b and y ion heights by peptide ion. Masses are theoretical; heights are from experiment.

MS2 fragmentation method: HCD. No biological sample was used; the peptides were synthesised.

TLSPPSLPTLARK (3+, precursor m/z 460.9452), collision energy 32
147.113   17 y1,
215.139   45 b2,
244.171   5 y4 2+,
302.171   7 b3,
303.214   2 y2,
343.221   27 y6 2+,
374.251   6 y3,
399.224   3 b4,
399.763   4 y7 2+,
487.335   9 y4,
491.806   43 y9 2+,
540.332   100 y10 2+,
583.309   4 b6,
583.848   42 y11 2+,
588.383   10 y5,
685.436   68 y6,
798.520   6 y7,
885.552   11 y8,
982.604   57 y9

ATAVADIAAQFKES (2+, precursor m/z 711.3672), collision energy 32
106.050   8 y1,
173.092   56 b2,
235.092   9 y2,
244.129   71 b3,
343.198   77 b4,
363.187   89 y3,
414.235   27 b5,
510.256   67 y4,
529.262   31 b6,
638.314   32 y5,
642.346   15 b7,
709.352   52 y6,
713.383   9 b8,
780.389   62 y7,
784.420   5 b9,
893.473   29 y8,
912.479   3 b10,
1008.500   50 y9,
1059.547   4 b11,
1079.537   100 y10,
1178.605   24 y11,
1249.642   19 y12

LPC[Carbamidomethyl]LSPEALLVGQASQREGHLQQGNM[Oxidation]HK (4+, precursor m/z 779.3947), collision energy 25
147.113   15 y1,
211.144   33 b2,
371.175   42 b3,
484.259   15 b4,
486.240   11 y8 2+,
571.291   20 b5,
583.280   10 y10 2+,
602.271   10 y5,
622.299   11 y16 3+,
668.344   9 b6,
674.329   35 y18 3+,
715.369   31 b20 3+,
730.330   10 y6,
773.398   35 y21 3+,
833.397   25 y14 2+,
848.763   57 y23 3+,
857.443   14 b24 3+,
868.423   49 b8,
868.916   14 y15 2+,
877.773   38 y24 3+,
915.468   19 y25 3+,
932.945   13 y16 2+,
944.469   18 b26 3+,
961.456   100 y17 2+,
968.812   26 y26 3+,
971.473   13 y8,
975.509   19 b18 2+,
981.507   63 b9,
1010.990   53 y18 2+,
1067.532   30 y19 2+,
1094.591   22 b10

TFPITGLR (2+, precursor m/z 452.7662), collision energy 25
175.119   1 y1,
249.123   13 b2,
280.182   1 y5 2+,
328.708   100 y6 2+,
345.224   2 y3,
346.176   1 b3,
402.242   2 y7 2+,
446.272   20 y4,
559.356   7 y5,
656.409   78 y6,
803.477   1 y7

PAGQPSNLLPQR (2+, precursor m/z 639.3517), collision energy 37
169.097   32 b2,
175.119   17 y1,
226.119   31 b3,
354.177   22 b4,
400.230   34 y3,
462.767   4 y8 2+,
513.314   11 y4,
626.398   5 y5,
740.441   6 y6,
765.389   2 b8,
827.473   11 y7,
924.526   100 y8,
1052.585   4 y9,
1109.606   20 y10,
1180.643   13 y11

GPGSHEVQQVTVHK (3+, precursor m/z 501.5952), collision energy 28
147.113   42 y1,
155.081   39 b2,
212.103   12 b3,
284.172   29 y2,
332.656   25 b7 2+,
383.240   19 y3,
396.685   50 b8 2+,
460.715   78 b9 2+,
484.288   100 y4,
583.356   86 y5,
610.307   16 b12 2+,
646.341   16 y11 2+,
664.305   36 b7,
674.852   96 y12 2+,
711.415   43 y6,
792.363   30 b8,
920.422   17 b9

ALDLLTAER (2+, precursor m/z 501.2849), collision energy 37
175.119   46 y1,
185.128   50 b2,
300.155   66 b3,
304.162   6 y2,
375.199   15 y3,
413.239   6 b4,
476.246   71 y4,
589.330   74 y5,
702.414   52 y6,
817.441   100 y7,
827.451   1 b8,
930.525   3 y8

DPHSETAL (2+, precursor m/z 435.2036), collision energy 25
132.102   100 y1,
203.139   25 y2,
213.087   2 b2,
304.187   2 y3,
334.138   4 b6 2+,
350.146   4 b3,
369.656   10 b7 2+,
437.178   9 b4,
566.221   7 b5,
667.268   26 b6,
738.305   71 b7